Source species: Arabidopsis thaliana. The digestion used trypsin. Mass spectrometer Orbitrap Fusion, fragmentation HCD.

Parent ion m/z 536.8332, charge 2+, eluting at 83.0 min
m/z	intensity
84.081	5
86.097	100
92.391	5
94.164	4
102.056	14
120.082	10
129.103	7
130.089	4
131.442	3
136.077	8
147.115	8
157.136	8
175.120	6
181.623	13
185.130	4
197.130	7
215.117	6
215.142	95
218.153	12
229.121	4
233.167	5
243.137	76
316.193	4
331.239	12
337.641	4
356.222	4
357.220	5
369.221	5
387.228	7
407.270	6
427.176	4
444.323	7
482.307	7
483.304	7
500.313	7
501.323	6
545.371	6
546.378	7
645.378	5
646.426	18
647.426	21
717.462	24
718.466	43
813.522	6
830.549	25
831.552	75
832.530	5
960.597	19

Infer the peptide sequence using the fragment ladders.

The precursor's neutral mass is 1071.652 Da, given m/z 536.8332 and charge 2+.

Reading the y ions from the C-terminus, with water plus a proton (19.018) as the start:
y1 147.115: +128.097 = K
y2 218.153: +71.038 = A
y3 331.239: +113.086 = L/I
y4 444.323: +113.084 = L/I
y5 545.371: +101.048 = T
y6 646.426: +101.055 = T
y7 717.462: +71.036 = A
y8 830.549: +113.087 = L/I
The whole peptide (MH+) lies 242.11 above the last y ion, matching possibly E + L/I, or N + Q (order not shown)

The b series is read from the N-terminus and starts from a proton (1.007):
b2 243.137: +242.130 = possibly E + L/I, or K + N (order not shown)
b3 356.222: +113.085 = L/I

Putting the steps together: <gap 242.130>LATTLLAK. This is not a full sequence. L stands for leucine or isoleucine, which have the same mass.

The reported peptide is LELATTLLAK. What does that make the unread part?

242.130 = LE (calculated 242.127)
The whole peptide comes to 1071.654 Da, against 1071.652 measured.

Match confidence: 99%
Ions assigned: 86.097 immonium L/I, 215.142 a(2), 243.137 b(2), 830.549 y(8), 717.462 y(7), 646.426 y(6), 102.056 immonium E, 218.153 y(2), 331.239 y(3), 147.115 y(1), 157.136 int(LA-CO), 129.103 y(1)-H2O, 444.323 y(4), 387.228 int(LATT), 407.270 y(8)-NH3²⁺, 545.371 y(5), 813.522 y(8)-NH3, 84.081 immonium K-NH3, 316.193 int(TTL), 185.130 int(LA), 356.222 b(3), 130.089 y(1)-NH3